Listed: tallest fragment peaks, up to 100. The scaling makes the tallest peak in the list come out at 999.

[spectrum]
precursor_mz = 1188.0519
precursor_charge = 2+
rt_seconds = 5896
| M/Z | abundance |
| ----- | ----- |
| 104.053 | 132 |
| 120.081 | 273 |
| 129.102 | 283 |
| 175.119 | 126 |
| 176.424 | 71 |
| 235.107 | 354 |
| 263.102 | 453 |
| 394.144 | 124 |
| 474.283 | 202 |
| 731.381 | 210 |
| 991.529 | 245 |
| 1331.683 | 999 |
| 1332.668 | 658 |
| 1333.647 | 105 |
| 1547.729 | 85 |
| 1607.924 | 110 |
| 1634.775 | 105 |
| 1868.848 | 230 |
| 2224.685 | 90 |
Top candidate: DFMLSFSTDPQDFIQEWLR - 0.99
Theoretical neutral mass: 2374.0940 Da
Explained intensity: 73%
Protein: SWI/SNF-related matrix-associated actin-dependent regulator of chromatin subfamily D member 2 (SMARCD2, Q92925)
Residues: 455-473
Residues the ladder does not order: D1-F2, S5-F6, T8-D9, P10-D12, F13-I14, Q15-E16, W17-L18
Fragment ions: 1331.683 (y10+), 263.102 (b2+), 235.107 (a2+), 120.081 (F immonium), 991.529 (y7+), 1868.848 (y15+), 731.381 (y5+), 474.283 (y3+), 104.053 (M immonium), 175.119 (y1+), 394.144 (b3+), 1634.775 (y13+), 1547.729 (y12+)

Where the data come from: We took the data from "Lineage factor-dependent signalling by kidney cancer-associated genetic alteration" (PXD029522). Sample species: Homo sapiens. Conditions of this sample: material: cells; health: clear cell renal cell carcinoma; treatment: anti-PAX8 pull-down. enzyme=trypsin. Run on Q Exactive, fragmented with HCD.